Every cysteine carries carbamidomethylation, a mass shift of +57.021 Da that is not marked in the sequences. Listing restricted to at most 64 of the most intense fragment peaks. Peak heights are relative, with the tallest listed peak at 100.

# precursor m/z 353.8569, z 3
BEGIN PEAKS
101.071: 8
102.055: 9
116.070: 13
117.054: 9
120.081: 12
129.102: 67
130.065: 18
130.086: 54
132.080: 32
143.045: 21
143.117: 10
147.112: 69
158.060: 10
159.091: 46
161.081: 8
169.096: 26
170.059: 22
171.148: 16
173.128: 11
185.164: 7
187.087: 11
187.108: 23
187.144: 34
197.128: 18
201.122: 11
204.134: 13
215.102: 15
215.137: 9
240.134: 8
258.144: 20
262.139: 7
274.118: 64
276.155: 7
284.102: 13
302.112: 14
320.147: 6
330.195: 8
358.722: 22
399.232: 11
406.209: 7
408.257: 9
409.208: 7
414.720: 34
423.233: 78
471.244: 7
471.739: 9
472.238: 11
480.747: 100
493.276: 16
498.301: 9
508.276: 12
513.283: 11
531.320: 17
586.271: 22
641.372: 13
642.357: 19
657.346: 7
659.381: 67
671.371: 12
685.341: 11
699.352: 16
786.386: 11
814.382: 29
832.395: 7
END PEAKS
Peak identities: y1 147.112 | y2 276.155 | y4 531.320 | y5 659.381 | y5++ 330.195 | y6++ 423.233 | y7++ 480.747 | b2 215.102 | b5 685.341 | y1-H2O 129.102 | y1-NH3 130.086 | y2-H2O 258.144 | y5-H2O 641.372 | y5-NH3 642.357 | y6-NH3++ 414.720 | y7-H2O++ 471.739 | y7-NH3++ 472.238 | a2 187.108 | a5 657.346 | int(DW-CO) 274.118 | int(DW) 302.112 | int(WQR) 471.244 | int(DWQR) 586.271 | imm. Q 101.071 | imm. E 102.055 | imm. W 159.091
Best hit: VDWQRVEK (prob. 99%)
PTMs: none
Calculated mass: 1058.5509 Da
Precursor mass error: -1.9 ppm
Intensity explained: 60%
Protein: FUN14 domain-containing protein 2 (FUNDC2, Q9BWH2)

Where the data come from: The origin of the sample is Homo sapiens. Recorded for this sample: material: colorectal tissue, microdissected cells (FFPE); clinical group: normal mucosa. Enzyme: trypsin. Fragmentation technique: HCD.